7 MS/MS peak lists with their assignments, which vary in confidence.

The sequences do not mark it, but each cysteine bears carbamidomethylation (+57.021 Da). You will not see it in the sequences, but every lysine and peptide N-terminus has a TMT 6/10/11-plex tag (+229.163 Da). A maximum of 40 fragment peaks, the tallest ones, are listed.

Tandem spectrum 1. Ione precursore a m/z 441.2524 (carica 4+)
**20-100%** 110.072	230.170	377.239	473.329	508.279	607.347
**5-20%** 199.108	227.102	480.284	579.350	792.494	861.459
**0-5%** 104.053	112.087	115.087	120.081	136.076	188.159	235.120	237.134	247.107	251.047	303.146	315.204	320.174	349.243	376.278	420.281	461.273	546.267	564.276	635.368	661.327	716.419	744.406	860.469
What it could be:
- FMVHPEYRPK - 99%
Modified residues: only the fixed ones
Mass error: +0.2 ppm
Share of listed intensity explained: 93%
Cleavage: one end was not made by the enzyme
Residues the ladder does not order: Y7-R8
Fragment ions:
ion	m/z
immonium H	110.072
b2	508.279
b1	377.239
b3	607.347
y2	473.329
cleaved tag	230.170
a2	480.284
a3	579.350
int. PE	227.102
int. PE-CO	199.108
y4	792.494
a1	349.243
y1	376.278
y5++	461.273
immonium Y	136.076
int. PEYR	546.267
immonium M	104.053
immonium R-NH3	112.087
immonium F	120.081
b4	744.406
int. HP	235.120
int. VH	237.134
int. YR	320.174

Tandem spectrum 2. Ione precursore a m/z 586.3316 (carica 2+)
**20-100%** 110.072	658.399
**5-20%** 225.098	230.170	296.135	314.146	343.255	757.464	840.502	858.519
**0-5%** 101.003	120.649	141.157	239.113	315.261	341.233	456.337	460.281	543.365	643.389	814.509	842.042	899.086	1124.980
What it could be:
- ILSDVTHSA - 99%
Modified residues: only the fixed ones
Mass error: +3.3 ppm
Share of listed intensity explained: 91%
Cleavage: one end was not made by the enzyme
Residues the ladder does not order: H7-A9
Fragment ions:
ion	m/z
immonium H	110.072
b4	658.399
b5	757.464
b6	858.519
cleaved tag	230.170
b1	343.255
int. HS	225.098
b6-H2O	840.502
y3	314.146
y3-H2O	296.135
int. TH	239.113
a1	315.261
b2	456.337
b3	543.365

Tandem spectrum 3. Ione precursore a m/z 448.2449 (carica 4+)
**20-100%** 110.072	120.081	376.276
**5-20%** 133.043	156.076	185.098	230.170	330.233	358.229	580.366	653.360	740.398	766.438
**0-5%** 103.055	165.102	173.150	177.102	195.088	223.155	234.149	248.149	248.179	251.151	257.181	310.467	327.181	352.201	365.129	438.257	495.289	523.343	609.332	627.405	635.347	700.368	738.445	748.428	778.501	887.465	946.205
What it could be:
- QHGTLHFCGFK - 99%
Modified residues: only the fixed ones
Mass error: +0.3 ppm
Share of listed intensity explained: 88%
Cleavage: one end was not made by the enzyme
Residues the ladder does not order: G3-T4
Fragment ions:
ion	m/z
immonium H	110.072
immonium F	120.081
y1	376.276
cleaved tag	230.170
y3	580.366
b1	358.229
b4	653.360
b5	766.438
y4	740.398
a1	330.233
immonium C(cam)	133.043
int. LH-CO	223.155
y5	887.465
y2	523.343
a5	738.445
b4-H2O	635.347
b4++	327.181
int. TLH	352.201
b2	495.289
int. LH	251.151
b5-H2O	748.428
int. HG	195.088
b2++	248.149
int. FCG	365.129

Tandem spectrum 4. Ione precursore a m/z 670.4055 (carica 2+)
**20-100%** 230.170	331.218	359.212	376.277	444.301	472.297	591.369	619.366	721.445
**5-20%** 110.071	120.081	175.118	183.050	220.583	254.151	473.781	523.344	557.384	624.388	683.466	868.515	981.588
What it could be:
- ELFPTFK - 99%
Modified residues: only the fixed ones
Mass error: +0.8 ppm
Share of listed intensity explained: 89%
Cleavage: one end was not made by the enzyme
Residues the ladder does not order: none
Fragment ions:
ion	m/z
cleaved tag	230.170
y4	721.445
b2	472.297
b1	359.212
b3	619.366
y1	376.277
a1	331.218
a3	591.369
a2	444.301
y2	523.344
y5	868.515
immonium F	120.081
y3	624.388
y6	981.588

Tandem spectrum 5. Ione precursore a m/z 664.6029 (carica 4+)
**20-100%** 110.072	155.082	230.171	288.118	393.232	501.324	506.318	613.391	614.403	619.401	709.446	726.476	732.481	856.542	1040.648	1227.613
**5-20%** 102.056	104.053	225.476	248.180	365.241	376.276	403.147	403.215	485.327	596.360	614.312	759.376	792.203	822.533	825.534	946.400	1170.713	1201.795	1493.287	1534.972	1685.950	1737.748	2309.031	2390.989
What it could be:
- GITLIEMAQIEPPHHELNPMR - 80%
- other - 20%
Fragment ions:
ion	m/z
b4	614.403
cleaved tag	230.171
b6	856.542
b3	501.324
y10	1227.613
immonium H	110.072
immonium M	104.053
y10++	614.312
y6	759.376
immonium E	102.056
y3	403.215

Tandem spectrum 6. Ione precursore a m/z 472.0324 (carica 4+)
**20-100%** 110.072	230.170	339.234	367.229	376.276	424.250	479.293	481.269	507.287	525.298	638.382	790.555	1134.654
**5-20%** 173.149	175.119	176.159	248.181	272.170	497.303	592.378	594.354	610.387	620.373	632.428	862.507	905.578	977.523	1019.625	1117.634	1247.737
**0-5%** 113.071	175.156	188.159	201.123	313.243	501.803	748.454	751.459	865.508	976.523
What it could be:
- HGTLLDNDGKK - 99%
Modified residues: only the fixed ones
Mass error: -1.7 ppm
Share of listed intensity explained: 77%
Cleavage: one end was not made by the enzyme
Residues the ladder does not order: G9-K10
Fragment ions:
ion	m/z
b3	525.298
cleaved tag	230.170
b3-H2O	507.287
b1	367.229
y3	790.555
b4	638.382
b2	424.250
y1	376.276
immonium H	110.072
y6	1134.654
a1	339.234
a3	497.303
y5	1019.625
a4	610.387
y4	905.578
b4-H2O	620.373
y6-NH3	1117.634
y7	1247.737
y5-NH3++	501.803
b5	751.459

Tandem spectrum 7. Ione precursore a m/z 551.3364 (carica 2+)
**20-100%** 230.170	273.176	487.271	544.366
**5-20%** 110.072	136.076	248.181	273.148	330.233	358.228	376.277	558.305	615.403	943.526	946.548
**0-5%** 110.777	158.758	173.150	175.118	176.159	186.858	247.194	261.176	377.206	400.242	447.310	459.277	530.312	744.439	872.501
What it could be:
- GAEAPAK - 99%
Modified residues: only the fixed ones
Mass error: -1.2 ppm
Share of listed intensity explained: 51%
Cleavage: one end was not made by the enzyme
Residues the ladder does not order: G1-A2
Fragment ions:
ion	m/z
cleaved tag	230.170
b3	487.271
y3	544.366
b4	558.305
y1	376.277
b2	358.228
y4	615.403
a2	330.233
a3	459.277
y5	744.439
y2	447.310
a4	530.312

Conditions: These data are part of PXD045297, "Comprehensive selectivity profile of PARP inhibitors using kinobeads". Source organism: Homo sapiens. Kinobeads competition pull-down with PARP inhibitors (olaparib, talazoparib, niraparib) in a lysate mix of human cell lines and placenta, in a 9-point dose-response with TMT quantification. The aim is to find kinase off-targets of each inhibitor. Digestion was done with trypsin.